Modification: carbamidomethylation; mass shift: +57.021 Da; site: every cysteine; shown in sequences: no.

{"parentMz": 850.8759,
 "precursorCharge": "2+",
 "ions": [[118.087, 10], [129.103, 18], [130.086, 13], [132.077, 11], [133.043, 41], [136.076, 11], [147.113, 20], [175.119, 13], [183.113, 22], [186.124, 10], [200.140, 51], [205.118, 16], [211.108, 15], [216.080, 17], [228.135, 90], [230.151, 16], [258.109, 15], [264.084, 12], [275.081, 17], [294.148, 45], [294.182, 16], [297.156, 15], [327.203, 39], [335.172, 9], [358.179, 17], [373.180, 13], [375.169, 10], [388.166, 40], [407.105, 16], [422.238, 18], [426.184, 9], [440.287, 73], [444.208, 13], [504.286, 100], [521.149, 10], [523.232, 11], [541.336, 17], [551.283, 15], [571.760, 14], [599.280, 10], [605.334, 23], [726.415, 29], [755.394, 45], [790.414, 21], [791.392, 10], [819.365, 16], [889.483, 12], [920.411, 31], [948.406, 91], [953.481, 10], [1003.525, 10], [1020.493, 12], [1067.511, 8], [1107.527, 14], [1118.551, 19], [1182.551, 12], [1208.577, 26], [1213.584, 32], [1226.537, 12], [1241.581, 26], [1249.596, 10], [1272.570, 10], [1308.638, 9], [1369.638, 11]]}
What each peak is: y4+ (504.29); b2+ (228.14); y4-CH4SO+ (440.29); a2+ (200.14); y2+ (294.15); imm(C(cam)) (133.04); b3+ (388.17); y7-CH4SO+ (726.42); y5+ (605.33); y7+ (790.41); y1+ (147.11); y10-CH4SO+ (1118.55); y1-H2O+ (129.10); y5-CH4SO+ (541.34); internal PLM[Oxidation] (358.18); internal CMD (407.11); y2-CH4SO+ (230.15); b2-NH3+ (211.11); y1-NH3+ (130.09); y10+ (1182.55); y8-CH4SO+ (889.48); imm(Y) (136.08); y8+ (953.48); internal NCMD (521.15); y9-CH4SO+ (1003.53); y11-CH4SO+ (1249.60); y9+ (1067.51)
Best match: LNCMDNYGQTPLM[Oxidation]K - very high
Modifications: oxidation on M13 | Monoisotopic mass: 1699.7368 Da | Matched intensity: 52% | Bond coverage: 10 of 13

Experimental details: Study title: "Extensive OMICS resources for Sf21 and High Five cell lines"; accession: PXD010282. Species in the dataset: Spodoptera frugiperda and Trichoplusia ni. Recorded for this sample: strain: Sf21; material: cells; extract: tryptic peptides, high pH reversed-phase prefractionated; method: MaxQuant Andromeda peak list, HCD FTMS. The protease used was trypsin. Fragment m/z values are singly charged equivalents where a charge could be assigned, and as recorded otherwise.